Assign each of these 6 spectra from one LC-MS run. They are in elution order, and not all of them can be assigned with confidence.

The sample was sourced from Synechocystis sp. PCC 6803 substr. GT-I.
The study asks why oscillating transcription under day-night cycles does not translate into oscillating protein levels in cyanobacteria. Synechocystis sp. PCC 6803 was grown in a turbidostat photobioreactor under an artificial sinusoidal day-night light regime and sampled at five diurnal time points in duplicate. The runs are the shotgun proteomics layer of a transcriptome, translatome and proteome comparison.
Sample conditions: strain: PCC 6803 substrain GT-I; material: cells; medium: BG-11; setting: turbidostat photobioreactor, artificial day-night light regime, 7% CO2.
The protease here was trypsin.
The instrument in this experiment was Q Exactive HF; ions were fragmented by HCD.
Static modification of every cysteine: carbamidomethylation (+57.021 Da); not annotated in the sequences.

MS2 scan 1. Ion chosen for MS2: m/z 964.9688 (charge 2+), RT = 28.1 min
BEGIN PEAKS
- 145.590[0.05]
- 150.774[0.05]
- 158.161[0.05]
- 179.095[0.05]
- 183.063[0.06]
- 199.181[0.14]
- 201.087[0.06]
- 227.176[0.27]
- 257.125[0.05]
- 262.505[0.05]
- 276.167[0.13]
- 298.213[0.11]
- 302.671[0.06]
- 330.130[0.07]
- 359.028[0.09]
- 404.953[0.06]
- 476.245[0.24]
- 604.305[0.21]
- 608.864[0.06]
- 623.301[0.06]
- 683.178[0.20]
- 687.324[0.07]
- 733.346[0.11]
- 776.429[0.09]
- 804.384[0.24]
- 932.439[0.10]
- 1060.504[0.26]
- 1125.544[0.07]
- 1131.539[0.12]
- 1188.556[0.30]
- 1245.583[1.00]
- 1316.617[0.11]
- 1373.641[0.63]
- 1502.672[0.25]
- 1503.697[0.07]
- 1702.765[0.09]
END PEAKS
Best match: LLAEEGAGGAQQAEQAETR
ID confidence: 0.99
Other candidates: none found
Molecular formula: C78H129N25O32 | Explained intensity: 83% | Bond coverage: 15 of 18 | Species: Synechocystis sp. | Order not shown by the fragments: A16-E17, T18-R19
Fragment assignments: {"y2": 276.167, "y4": 476.245, "y5": 604.305, "y6": 733.346, "y7": 804.384, "y8": 932.439, "y9": 1060.504, "y10": 1131.539, "y11": 1188.556, "y12": 1245.583, "y12++": 623.301, "y13": 1316.617, "y14": 1373.641, "y14++": 687.324, "y15": 1502.672, "y17": 1702.765, "b2": 227.176, "b3": 298.213, "b12": 1125.544, "a2": 199.181, "int. AE": 201.087, "int. QQ": 257.125, "int. AEE": 330.130}

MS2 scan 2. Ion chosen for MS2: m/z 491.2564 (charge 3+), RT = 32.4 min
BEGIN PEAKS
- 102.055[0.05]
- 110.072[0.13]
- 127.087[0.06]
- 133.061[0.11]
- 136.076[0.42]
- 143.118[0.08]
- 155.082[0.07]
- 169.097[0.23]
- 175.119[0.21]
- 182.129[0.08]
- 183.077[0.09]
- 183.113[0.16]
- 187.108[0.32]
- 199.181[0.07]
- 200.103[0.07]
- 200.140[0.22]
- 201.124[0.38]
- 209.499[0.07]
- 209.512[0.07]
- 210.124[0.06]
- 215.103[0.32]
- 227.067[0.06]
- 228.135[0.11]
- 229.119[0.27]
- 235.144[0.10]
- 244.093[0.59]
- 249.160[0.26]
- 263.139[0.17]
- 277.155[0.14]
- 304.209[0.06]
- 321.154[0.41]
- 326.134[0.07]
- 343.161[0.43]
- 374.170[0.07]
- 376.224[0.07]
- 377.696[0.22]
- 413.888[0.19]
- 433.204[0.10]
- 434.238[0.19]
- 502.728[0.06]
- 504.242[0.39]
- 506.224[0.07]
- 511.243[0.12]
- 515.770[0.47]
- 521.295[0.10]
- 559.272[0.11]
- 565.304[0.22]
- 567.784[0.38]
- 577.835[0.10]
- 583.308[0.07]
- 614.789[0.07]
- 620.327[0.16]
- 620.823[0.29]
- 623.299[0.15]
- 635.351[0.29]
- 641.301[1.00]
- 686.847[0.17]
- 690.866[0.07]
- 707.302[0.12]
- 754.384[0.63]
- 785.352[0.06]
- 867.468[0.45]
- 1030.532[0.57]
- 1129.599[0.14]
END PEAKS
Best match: VDQVYLIHAEER
ID confidence: 0.99
Other candidates: none found
Molecular formula: C65H102N18O21 | Explained intensity: 70% | Bond coverage: 10 of 11 | Species: Synechocystis sp. | Order not shown by the fragments: none
Fragment assignments: {"y1": 175.119, "y3": 433.204, "y4": 504.242, "y5": 641.301, "y5++": 321.154, "y6": 754.384, "y6++": 377.696, "y7": 867.468, "y7++": 434.238, "y8": 1030.532, "y8++": 515.770, "y9": 1129.599, "y9++": 565.304, "y11++": 686.847, "b2": 215.103, "b3": 343.161, "y10-H2O++": 620.327, "y10-NH3++": 620.823, "b3-NH3": 326.134, "a2": 187.108, "int. QV-CO": 200.140, "int. QV": 228.135, "int. VY-CO": 235.144, "int. DQ": 244.093, "int. YL-CO": 249.160, "int. VY": 263.139, "int. YL": 277.155, "int. VYL": 376.224, "int. DQVY": 506.224, "Imm-E": 102.055, "Imm-H": 110.072, "Imm-Y": 136.076}

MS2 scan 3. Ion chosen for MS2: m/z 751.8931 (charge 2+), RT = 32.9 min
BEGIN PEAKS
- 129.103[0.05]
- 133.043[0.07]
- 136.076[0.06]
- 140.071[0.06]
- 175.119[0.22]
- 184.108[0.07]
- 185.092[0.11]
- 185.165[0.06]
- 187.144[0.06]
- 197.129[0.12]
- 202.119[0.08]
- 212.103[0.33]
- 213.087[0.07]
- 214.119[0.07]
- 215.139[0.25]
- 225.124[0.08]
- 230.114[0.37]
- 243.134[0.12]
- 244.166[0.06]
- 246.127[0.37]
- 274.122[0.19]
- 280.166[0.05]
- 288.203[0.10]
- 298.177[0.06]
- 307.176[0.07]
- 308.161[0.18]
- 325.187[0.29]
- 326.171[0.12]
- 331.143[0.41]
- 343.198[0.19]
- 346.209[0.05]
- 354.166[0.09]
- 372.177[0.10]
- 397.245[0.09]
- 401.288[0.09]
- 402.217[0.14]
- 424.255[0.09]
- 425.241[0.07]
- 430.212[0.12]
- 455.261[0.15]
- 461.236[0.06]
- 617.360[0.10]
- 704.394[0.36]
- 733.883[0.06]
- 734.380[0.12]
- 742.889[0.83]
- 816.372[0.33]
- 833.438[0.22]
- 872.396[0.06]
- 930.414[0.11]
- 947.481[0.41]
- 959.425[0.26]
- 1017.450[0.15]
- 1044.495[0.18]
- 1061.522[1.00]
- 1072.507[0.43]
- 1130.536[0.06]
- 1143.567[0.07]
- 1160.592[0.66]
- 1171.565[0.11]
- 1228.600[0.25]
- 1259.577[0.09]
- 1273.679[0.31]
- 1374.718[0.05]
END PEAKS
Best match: QTIVNNESSEIIR
ID confidence: 0.99
Other candidates: none found
Molecular formula: C62H107N19O24 | Explained intensity: 59% | Bond coverage: 11 of 12 | Species: Synechocystis sp. | Order not shown by the fragments: S9-E10
Fragment assignments: {"y1": 175.119, "y2": 288.203, "y3": 401.288, "y5": 617.360, "y6": 704.394, "y7": 833.438, "y8": 947.481, "y9": 1061.522, "y10": 1160.592, "y11": 1273.679, "y12": 1374.718, "b2": 230.114, "b3": 343.198, "y9-NH3": 1044.495, "y10-NH3": 1143.567, "b2-H2O": 212.103, "b2-NH3": 213.087, "b3-H2O": 325.187, "b3-NH3": 326.171, "b4-H2O": 424.255, "b4-NH3": 425.241, "a2": 202.119, "p-H2O++": 742.889, "int. TI-CO": 187.144, "int. TI-H2O": 197.129, "int. VN": 214.119, "int. TI": 215.139, "int. EI-H2O": 225.124, "int. EI": 243.134}

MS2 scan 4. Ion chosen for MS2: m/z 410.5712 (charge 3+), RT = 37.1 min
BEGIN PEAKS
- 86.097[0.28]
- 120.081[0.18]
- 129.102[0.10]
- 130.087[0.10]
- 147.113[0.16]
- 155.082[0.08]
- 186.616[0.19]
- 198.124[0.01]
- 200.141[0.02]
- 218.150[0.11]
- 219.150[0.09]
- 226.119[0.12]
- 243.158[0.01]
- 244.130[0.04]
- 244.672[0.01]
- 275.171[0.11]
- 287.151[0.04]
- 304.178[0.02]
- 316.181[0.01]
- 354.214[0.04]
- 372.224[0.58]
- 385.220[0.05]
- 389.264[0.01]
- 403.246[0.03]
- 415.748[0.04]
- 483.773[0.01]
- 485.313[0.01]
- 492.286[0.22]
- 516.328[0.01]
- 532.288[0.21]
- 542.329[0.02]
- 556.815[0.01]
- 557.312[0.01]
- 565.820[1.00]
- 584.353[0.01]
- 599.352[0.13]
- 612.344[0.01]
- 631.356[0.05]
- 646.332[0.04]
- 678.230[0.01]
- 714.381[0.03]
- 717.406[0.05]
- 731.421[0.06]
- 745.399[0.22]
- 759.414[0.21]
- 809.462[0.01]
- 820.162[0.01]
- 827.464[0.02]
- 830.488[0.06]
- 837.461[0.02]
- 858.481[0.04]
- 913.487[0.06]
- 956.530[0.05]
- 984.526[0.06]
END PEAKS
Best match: LRFVNDQLPK
ID confidence: 0.70
Other candidates: LRFVDNQLPK, 0.15
Fragment assignments, assuming the first: {"y1": 147.113, "y4": 485.313, "y4++": 243.158, "y6": 714.381, "b4": 516.328, "b6": 745.399, "y1-H2O": 129.102, "y1-NH3": 130.087, "a3": 389.264, "a6": 717.406, "Imm-L/I": 86.097, "Imm-F": 120.081}

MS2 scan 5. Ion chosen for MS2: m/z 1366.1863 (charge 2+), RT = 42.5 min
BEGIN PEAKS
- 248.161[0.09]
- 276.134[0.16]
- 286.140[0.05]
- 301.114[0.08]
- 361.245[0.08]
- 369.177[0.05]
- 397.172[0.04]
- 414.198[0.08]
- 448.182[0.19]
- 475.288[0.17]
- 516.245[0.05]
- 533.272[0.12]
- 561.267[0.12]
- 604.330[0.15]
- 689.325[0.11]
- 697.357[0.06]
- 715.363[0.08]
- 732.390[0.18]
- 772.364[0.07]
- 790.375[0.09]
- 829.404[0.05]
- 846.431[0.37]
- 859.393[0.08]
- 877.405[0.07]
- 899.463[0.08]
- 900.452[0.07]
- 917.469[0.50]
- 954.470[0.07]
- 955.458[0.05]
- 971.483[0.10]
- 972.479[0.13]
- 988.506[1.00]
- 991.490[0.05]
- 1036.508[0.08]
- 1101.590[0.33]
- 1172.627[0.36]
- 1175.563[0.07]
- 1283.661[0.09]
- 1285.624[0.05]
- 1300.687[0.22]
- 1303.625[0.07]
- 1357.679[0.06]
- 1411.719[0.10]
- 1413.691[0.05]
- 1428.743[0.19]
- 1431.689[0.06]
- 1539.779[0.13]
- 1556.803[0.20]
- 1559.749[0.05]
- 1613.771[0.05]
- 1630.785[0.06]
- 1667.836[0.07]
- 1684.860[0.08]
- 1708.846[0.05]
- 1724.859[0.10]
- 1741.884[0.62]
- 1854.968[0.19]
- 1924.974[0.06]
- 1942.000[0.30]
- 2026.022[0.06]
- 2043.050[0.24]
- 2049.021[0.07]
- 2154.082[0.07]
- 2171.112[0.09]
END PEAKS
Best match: FQGDIQTSLGQQQQAIAANQENLTK
ID confidence: 0.99
Other candidates: none found
Molecular formula: C115H187N35O42 | Explained intensity: 92% | Bond coverage: 21 of 24 | Species: Synechocystis sp. | Order not shown by the fragments: F1-Q2, G3-D4, T24-K25
Fragment assignments: {"y2": 248.161, "y3": 361.245, "y4": 475.288, "y5": 604.330, "y6": 732.390, "y7": 846.431, "y8": 917.469, "y9": 988.506, "y10": 1101.590, "y11": 1172.627, "y12": 1300.687, "y13": 1428.743, "y14": 1556.803, "y15": 1684.860, "y16": 1741.884, "y17": 1854.968, "y18": 1942.000, "y19": 2043.050, "y20": 2171.112, "b2": 276.134, "b4": 448.182, "b5": 561.267, "b6": 689.325, "b7": 790.375, "b8": 877.405, "b11": 1175.563, "b12": 1303.625, "b13": 1431.689, "b14": 1559.749, "b15": 1630.785, "y6-NH3": 715.363, "y7-NH3": 829.404, "y8-H2O": 899.463, "y9-NH3": 971.483, "y12-NH3": 1283.661, "y13-NH3": 1411.719, "y14-NH3": 1539.779, "y15-NH3": 1667.836, "y16-NH3": 1724.859, "y18-NH3": 1924.974, "y19-NH3": 2026.022, "y20-NH3": 2154.082, "b7-H2O": 772.364, "b8-H2O": 859.393, "b9-H2O": 972.479, "b12-H2O": 1285.624, "a5": 533.272, "p-NH3++": 1357.679, "int. GDI": 286.140, "int. QGD": 301.114, "int. QGDI": 414.198}

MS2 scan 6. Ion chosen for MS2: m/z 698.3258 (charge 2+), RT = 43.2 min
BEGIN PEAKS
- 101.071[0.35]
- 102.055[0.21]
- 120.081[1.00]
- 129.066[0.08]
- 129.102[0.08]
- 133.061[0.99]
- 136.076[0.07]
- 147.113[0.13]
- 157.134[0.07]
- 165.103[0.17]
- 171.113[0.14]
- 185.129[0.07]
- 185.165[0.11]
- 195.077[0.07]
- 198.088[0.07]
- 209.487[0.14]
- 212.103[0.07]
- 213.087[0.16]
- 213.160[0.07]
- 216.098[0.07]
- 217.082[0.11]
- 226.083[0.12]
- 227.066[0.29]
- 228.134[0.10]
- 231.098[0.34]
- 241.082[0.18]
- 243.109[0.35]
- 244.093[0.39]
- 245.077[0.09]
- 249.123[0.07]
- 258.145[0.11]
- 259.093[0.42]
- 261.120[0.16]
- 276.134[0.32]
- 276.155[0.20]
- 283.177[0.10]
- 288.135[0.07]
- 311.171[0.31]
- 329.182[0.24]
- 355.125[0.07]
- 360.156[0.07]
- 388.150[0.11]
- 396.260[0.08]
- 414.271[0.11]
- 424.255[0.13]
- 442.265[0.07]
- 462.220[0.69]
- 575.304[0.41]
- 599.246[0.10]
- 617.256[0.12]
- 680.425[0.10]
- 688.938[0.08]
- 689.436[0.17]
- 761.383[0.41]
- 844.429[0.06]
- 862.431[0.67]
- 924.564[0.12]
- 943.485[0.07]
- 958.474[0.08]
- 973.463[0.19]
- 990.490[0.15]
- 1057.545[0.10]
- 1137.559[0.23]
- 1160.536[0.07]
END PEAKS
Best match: EEFQTWIGEEK
ID confidence: 0.99
Other candidates: none found
Molecular formula: C63H90N14O22 | Explained intensity: 53% | Bond coverage: 8 of 10 | Species: Synechocystis sp. | Order not shown by the fragments: G8-E9
Fragment assignments: {"y1": 147.113, "y2": 276.155, "y4": 462.220, "y5": 575.304, "y6": 761.383, "y7": 862.431, "y8": 990.490, "y9": 1137.559, "b2": 259.093, "y1-H2O": 129.102, "y2-H2O": 258.145, "y7-H2O": 844.429, "y8-NH3": 973.463, "b2-H2O": 241.082, "b3-H2O": 388.150, "b5-H2O": 617.256, "a1": 102.055, "a2": 231.098, "int. IG": 171.113, "int. FQ": 276.134, "int. TW": 288.135, "Imm-Q": 101.071, "Imm-F": 120.081}